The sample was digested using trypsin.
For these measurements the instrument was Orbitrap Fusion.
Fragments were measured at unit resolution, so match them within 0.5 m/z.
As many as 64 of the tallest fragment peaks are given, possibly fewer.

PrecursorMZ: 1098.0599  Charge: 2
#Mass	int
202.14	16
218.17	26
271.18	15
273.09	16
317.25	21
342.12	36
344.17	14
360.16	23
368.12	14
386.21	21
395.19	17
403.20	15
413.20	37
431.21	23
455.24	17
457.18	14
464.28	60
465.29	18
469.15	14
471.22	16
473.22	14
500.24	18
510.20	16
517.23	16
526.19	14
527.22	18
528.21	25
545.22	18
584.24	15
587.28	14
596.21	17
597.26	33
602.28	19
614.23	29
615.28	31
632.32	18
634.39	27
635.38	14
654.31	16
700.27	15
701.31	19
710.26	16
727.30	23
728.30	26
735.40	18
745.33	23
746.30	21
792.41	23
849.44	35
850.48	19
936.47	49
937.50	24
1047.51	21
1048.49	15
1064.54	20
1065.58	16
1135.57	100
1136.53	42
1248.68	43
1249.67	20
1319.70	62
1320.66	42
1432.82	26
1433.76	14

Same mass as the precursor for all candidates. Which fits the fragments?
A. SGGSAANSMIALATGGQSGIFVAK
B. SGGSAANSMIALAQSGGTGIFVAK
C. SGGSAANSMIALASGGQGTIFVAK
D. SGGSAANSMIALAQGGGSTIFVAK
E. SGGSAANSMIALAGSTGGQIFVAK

Candidate B: SGGSAANSMIALAQSGGTGIFVAK.

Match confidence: almost certain, 99%
Fragment annotation:
| m/z | ion |
|---|---|
| 1135.57 | y(12) |
| 1319.70 | y(14) |
| 464.28 | y(4) |
| 936.47 | y(10) |
| 1248.68 | y(13) |
| 1136.53 | y(12) iso1 |
| 1320.66 | y(14) iso1 |
| 413.20 | b(6)-18 |
| 342.12 | b(5)-18 |
| 849.44 | y(9) |
| 615.28 | b(8)-17 |
| 614.23 | b(8)-18 |
| 634.39 | y(6) |
| 1432.82 | y(15) |
| 218.17 | y(2) |
| 528.21 | b(7)-17 |
| 937.50 | y(10) iso1 |
| 431.21 | b(6) |
| 360.16 | b(5) |
| 745.33 | b(9)-18 |
| 792.41 | y(8) |
| 1047.51 | y(11)-17 |
| 317.25 | y(3) |
| 1249.67 | y(13) iso1 |
| 1064.54 | y(11) |
| 850.48 | y(9) iso1 |
| 465.29 | y(4) iso1 |
| 632.32 | b(8) |
| 735.40 | y(7) |
| 545.22 | b(7) |
| 527.22 | b(7)-18 |
| 1065.58 | y(11) iso1 |
| 202.14 | b(3) |
| 517.23 | a(7) |
| 271.18 | b(4)-18 |
| 403.20 | a(6) |
| 1048.49 | y(11)-17 iso1 |
| 635.38 | y(6) iso1 |
| 1433.76 | y(15) iso1 |